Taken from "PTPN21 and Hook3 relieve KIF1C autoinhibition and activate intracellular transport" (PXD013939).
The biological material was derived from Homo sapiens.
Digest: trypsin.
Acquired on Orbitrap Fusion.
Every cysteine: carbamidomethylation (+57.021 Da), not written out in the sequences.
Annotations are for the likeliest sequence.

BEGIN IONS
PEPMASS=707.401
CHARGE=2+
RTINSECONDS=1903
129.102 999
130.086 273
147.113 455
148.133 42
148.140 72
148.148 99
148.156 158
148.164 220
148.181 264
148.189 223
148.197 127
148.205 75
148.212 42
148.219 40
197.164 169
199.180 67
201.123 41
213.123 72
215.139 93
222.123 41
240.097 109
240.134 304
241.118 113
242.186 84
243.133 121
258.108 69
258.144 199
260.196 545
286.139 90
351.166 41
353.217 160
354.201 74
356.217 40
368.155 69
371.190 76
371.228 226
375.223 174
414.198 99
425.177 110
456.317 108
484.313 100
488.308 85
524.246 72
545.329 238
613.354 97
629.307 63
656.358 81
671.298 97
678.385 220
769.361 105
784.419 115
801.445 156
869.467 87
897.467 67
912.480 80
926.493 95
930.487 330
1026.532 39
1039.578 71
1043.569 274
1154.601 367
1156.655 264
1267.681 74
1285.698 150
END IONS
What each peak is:
129.102  y1-H2O
130.086  y1-NH3
147.113  y1
215.139  internal EL-CO
240.097  internal EQ-H2O
240.134  b2-H2O
241.118  b2-NH3
242.186  y2-H2O
243.133  internal EL
258.108  internal EQ
258.144  b2
260.196  y2
286.139  internal GID
353.217  b3-H2O
354.201  b3-NH3
356.217  internal ELL
371.190  internal LEQ
371.228  b3
375.223  y3
414.198  internal QGID
456.317  a4
484.313  b4
488.308  y4
545.329  y5
613.354  b5
656.358  y6-NH3
784.419  y7-NH3
801.445  y7
869.467  b7
912.480  y8-H2O
926.493  b8
930.487  y8
1039.578  b9
1043.569  y9
1154.601  b10
1156.655  y10
1267.681  b11
1285.698  y11
Top candidate: KELLEQQGIDIK [firm, 99%]
Bonds covered: 10 of 11; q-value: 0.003; Protein: Kinesin-like protein KIF1C (KIF1C, O43896); Location: 629-640; Protein's organism: Homo sapiens; Neutral mass: 1412.787 Da; Termini: one end was not made by the enzyme